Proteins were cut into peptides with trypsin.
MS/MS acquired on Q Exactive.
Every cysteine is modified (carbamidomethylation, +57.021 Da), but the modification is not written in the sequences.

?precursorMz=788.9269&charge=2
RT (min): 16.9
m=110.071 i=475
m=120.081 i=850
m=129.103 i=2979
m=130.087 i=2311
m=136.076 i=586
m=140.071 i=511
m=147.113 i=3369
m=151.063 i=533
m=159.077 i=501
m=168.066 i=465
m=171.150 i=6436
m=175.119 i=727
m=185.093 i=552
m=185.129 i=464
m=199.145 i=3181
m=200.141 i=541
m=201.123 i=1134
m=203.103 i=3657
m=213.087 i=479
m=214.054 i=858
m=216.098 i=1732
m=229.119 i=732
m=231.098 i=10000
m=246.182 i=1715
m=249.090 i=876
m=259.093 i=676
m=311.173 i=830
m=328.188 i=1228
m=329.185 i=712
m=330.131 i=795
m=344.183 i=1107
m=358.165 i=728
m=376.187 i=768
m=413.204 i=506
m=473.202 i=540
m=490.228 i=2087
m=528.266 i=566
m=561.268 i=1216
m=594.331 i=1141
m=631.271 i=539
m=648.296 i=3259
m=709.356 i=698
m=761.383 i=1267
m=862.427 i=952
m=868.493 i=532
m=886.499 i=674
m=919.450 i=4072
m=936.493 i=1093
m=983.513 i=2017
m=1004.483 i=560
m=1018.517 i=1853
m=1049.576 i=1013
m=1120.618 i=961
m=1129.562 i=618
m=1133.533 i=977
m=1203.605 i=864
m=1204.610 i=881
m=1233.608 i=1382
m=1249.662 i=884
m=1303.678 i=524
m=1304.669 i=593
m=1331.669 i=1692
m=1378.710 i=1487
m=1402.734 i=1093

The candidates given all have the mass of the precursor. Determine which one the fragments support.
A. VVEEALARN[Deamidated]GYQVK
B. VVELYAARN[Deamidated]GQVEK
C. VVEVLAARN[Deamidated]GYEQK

VVEEALARN[Deamidated]GYQVK, labeled A. b and y ions that find a matching peak: 16 for A, 5 for B and 5 for C.

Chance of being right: 0.99
Ion assignments: 129.103 is y1-H2O | 130.087 is y1-NH3 | 136.076 is imm Y | 147.113 is y1 | 171.150 is a2 | 185.129 is internal AL | 199.145 is b2 | 201.123 is internal VE-CO | 229.119 is internal VE | 231.098 is internal EE-CO | 246.182 is y2 | 259.093 is internal EE | 328.188 is b3 | 330.131 is internal EEA | 358.165 is internal VEE | 528.266 is b5 | 594.331 is y5 | 709.356 is y6 | 868.493 is b8 | 936.493 is y8 | 983.513 is b9 | 1049.576 is y9 | 1120.618 is y10 | 1203.605 is b11 | 1204.610 is b11 iso1 | 1249.662 is y11 | 1331.669 is b12 | 1378.710 is y12